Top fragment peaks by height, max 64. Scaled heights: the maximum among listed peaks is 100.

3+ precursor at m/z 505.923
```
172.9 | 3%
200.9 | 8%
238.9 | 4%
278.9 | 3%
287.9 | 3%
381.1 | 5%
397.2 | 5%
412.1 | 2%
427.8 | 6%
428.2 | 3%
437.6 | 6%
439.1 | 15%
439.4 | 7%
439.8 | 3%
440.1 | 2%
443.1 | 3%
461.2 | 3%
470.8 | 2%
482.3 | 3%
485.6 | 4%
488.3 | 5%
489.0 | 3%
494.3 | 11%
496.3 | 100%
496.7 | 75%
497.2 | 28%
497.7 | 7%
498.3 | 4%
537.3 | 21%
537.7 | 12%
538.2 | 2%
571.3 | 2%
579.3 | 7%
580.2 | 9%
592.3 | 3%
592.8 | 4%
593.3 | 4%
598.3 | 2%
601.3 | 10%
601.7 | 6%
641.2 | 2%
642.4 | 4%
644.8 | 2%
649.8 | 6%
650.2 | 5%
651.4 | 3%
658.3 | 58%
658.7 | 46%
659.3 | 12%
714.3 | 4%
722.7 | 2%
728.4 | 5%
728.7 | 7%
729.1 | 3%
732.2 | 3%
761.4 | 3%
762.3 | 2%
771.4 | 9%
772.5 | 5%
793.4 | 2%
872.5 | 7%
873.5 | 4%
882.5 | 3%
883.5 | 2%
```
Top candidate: AENQAGAIYHVASGK
Confidence: 99%
Modifications: none
Calculated monoisotopic mass: 1514.7478 Da
Matched intensity: 36%
Backbone bonds with an ion: 8 of 14
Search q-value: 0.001
Neutral mass: 1514.747 Da
Order taken from the database: A1-E2, A5-G6, V11-K15
Fragment annotation: 461.2 [y5] | 598.3 [y6] | 761.4 [y7] | 537.3 [y11^2+] | 601.3 [y12^2+] | 658.3 [y13^2+] | 443.1 [b4] | 571.3 [b6] | 642.4 [b7] | 580.2 [y6-H2O] | 496.3 [b5-H2O]

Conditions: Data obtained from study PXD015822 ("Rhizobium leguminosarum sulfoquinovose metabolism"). The analysed material came from Rhizobium cf. leguminosarum. The sample: material: whole cell lysate; treatment: sulfoquinovose. Protein cleavage by trypsin. MS2 spectra: CID, acquired on LTQ Orbitrap Elite. MS2 resolution: low (0.5 m/z tolerance).